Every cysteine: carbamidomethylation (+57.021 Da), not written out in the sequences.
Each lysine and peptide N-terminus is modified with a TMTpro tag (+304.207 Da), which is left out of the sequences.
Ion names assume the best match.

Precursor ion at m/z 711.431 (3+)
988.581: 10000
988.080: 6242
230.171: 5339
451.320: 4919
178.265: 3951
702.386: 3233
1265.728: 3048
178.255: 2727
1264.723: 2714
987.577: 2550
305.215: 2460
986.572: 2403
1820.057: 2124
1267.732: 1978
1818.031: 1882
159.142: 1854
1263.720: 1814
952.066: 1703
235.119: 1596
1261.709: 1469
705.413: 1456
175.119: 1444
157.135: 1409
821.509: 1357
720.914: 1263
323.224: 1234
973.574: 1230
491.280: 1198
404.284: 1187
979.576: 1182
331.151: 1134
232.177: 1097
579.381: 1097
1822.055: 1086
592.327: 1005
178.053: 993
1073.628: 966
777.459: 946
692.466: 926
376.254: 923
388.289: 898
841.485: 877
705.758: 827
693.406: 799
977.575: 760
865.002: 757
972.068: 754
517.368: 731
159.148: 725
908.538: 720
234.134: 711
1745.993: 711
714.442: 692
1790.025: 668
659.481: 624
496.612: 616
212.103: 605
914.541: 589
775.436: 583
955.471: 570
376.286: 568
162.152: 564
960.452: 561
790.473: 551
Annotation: 451.320 y1; 305.215 tag ion; 705.413 b4; 821.509 y4; 720.914 b8²⁺; 491.280 b2; 579.381 y2; 592.327 b3; 777.459 b9²⁺; 692.466 y3; 376.254 b1; 841.485 b10²⁺; 705.758 precursor-NH3³⁺; 908.538 y5; 714.442 y7²⁺
Leading candidate: ADTISKSELQK
Conf.: high, 99%
Modifications: only the fixed ones
Elemental formula: C75[13C]21H165N17[15N]6O29
Monoisotopic mass: 2131.2670 Da
Share of listed intensity explained: 20%
Backbone bonds with an ion: 9 of 10
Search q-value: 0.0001
Taxon: Mus musculus
Order not shown by the fragments: S5-K6

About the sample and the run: This sample is of Mus musculus origin. Cleaved with trypsin. Fragment spectra were generated by HCD and measured on Orbitrap Fusion Lumos.